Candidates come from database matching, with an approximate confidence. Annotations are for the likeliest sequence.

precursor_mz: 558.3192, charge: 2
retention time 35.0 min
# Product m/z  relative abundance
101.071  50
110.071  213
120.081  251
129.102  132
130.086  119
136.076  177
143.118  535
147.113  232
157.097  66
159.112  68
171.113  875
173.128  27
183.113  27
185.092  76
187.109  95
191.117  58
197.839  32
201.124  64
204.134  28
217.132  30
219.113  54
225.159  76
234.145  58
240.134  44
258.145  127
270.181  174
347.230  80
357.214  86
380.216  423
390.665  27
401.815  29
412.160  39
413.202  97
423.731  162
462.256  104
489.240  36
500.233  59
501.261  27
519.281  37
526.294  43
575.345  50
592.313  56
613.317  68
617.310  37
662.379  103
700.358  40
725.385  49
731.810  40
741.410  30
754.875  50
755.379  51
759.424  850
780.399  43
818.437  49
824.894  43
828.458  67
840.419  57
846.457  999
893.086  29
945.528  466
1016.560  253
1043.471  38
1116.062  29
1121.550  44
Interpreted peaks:
147.113  y1+ +K
234.145  y2+ +S
347.230  y3+ +L
462.256  y4+ +D
575.345  y5+ +L
662.379  y6+ +S
759.424  y7+ +P
380.216  y7++
846.457  y8+ +S
423.731  y8++
945.528  y9+ +V
1016.560  y10+ +A
171.113  b2+ +VA
270.181  b3+ +V
357.214  b4+ +S
129.102  y1-H2O+
130.086  y1-NH3+
741.410  y7-H2O+
143.118  a2+
157.097  internal SP-CO
159.112  internal VS-CO
173.128  internal SL-CO
183.113  internal SL-H2O
185.092  internal SP
187.109  internal VS
201.124  internal SL
240.134  internal AVS-H2O
258.145  internal AVS
413.202  internal PSLD
613.317  internal PSLDLS
Top hit: VAVSPSLDLSK [0.99]
Mods: none
Theoretical neutral mass: 1114.6234 Da
Intensity explained: 77%
Backbone bonds with an ion: 10 of 10
Species: Homo sapiens

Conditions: Species: Homo sapiens. Fragmented using HCD.